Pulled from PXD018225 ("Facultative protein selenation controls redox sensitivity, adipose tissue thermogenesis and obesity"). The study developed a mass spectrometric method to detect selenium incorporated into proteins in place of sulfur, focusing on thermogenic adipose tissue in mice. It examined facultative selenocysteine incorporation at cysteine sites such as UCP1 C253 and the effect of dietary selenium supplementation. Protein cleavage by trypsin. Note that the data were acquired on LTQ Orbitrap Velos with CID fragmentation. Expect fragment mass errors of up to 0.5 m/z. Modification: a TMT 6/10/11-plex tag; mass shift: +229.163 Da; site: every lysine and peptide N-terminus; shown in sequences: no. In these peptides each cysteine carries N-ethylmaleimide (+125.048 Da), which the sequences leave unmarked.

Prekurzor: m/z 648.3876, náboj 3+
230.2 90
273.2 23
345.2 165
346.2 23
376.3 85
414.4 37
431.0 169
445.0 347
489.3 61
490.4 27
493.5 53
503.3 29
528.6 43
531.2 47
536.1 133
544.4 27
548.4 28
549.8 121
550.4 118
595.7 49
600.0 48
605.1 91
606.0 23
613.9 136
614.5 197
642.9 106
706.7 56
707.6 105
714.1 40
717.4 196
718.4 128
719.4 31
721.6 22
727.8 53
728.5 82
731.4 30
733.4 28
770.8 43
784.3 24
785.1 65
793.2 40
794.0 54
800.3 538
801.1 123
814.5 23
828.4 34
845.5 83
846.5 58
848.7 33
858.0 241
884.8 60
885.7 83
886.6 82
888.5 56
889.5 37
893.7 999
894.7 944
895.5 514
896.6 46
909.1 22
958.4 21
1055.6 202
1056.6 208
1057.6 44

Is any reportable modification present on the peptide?
Negative.

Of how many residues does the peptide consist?
9 residues.

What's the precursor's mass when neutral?
1942.141 Da; that is (m/z − 1.00728) times 3.

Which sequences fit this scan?
DWKPLQCLK [99%]

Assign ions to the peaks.
| m/z | ion |
|---|---|
| 345.2 | b(1) |
| 376.3 | y(1) |
| 445.0 | b(3)++ |
| 489.3 | y(2) |
| 490.4 | y(2) iso1 |
| 493.5 | b(4)++ |
| 503.3 | a(2) |
| 531.2 | b(2) |
| 549.8 | b(5)++ |
| 613.9 | b(6)++ |
| 717.4 | y(3) |
| 727.8 | b(7)++ |
| 800.3 | y(8)++ |
| 828.4 | y(4)-NH3 |
| 845.5 | y(4) |
| 846.5 | y(4) iso1 |
| 888.5 | b(3) |
| 889.5 | b(3) iso1 |
| 1055.6 | y(6) |

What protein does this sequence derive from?
Clustered mitochondria protein homolog (Cluh, Q5SW19), residues 208 to 216.

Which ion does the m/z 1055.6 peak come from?
m/z 1055.6 is assigned as y(6), that is, the last 6 residues (PLQCLK), charge 1+.

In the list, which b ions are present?
b1, b2, b3, b4, b5, b6 and b7.

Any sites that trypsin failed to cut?
None were missed.